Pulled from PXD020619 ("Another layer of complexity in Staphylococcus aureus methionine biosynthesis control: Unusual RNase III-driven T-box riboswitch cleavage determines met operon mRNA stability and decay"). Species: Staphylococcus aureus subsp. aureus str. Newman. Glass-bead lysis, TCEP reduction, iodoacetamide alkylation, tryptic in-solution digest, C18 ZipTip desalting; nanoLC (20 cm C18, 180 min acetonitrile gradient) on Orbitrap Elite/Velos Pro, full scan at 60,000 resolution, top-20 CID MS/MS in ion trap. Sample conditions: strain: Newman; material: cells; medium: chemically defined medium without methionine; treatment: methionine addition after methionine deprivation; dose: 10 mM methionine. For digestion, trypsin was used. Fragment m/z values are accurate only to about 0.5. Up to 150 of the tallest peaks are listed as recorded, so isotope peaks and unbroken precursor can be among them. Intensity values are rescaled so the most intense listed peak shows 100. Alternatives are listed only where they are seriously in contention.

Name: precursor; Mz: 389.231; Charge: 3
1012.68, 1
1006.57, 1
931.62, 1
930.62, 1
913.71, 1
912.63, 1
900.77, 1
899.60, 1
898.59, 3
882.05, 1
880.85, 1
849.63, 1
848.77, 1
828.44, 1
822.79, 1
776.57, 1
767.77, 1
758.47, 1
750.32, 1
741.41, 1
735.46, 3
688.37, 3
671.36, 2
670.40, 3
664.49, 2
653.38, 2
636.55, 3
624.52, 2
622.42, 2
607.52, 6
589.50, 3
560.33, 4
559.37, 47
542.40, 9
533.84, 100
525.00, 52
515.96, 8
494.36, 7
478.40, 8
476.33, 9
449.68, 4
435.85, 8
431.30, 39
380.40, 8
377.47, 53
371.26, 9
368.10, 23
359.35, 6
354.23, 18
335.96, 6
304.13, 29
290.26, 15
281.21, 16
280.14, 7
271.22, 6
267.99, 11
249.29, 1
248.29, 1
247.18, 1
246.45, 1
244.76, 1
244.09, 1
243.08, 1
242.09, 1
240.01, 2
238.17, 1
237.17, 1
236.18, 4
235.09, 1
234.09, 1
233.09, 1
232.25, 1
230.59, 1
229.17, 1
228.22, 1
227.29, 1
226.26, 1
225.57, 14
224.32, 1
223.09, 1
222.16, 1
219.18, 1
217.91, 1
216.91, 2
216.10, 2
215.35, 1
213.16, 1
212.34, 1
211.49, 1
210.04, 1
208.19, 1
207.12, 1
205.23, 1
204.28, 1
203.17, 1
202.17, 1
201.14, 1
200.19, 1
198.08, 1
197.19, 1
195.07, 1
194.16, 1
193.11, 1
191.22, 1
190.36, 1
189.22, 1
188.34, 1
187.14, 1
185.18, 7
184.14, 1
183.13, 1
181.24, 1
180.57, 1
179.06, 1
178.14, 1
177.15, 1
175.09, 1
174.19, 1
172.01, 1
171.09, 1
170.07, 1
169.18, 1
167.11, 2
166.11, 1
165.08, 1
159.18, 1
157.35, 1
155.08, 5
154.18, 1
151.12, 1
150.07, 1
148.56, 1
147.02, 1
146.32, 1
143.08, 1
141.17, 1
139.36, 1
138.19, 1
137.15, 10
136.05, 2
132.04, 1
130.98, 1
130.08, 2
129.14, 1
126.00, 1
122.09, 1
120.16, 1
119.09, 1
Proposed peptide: VK(+8)EIEQYIK(+8)
Conf.: near certain
Modifications: a heavy SILAC label on K2 and a heavy SILAC label on K9; Calculated monoisotopic mass: 1164.6725 Da; Bonds covered: 7 of 8; Order not fixed by the main ion series: E3-I4
Assignments: 137.15 = y1-H2O | 155.08 = y1 | 236.18 = b2 | 240.01 = b4++ | 267.99 = y2 | 280.14 = y4++ | 304.13 = b5++ | 359.35 = b6-H2O++ | 368.10 = b6++ | 431.30 = y3 | 449.68 = b7++ | 478.40 = b4 | 525.00 = y8-H2O++ | 533.84 = y8++ | 542.40 = y4-NH3 | 559.37 = y4 | 560.33 = y4 M+1 | 589.50 = b5-H2O | 607.52 = b5 | 670.40 = y5-H2O | 688.37 = y5 | 735.46 = b6 | 898.59 = b7 | 899.60 = b7 M+1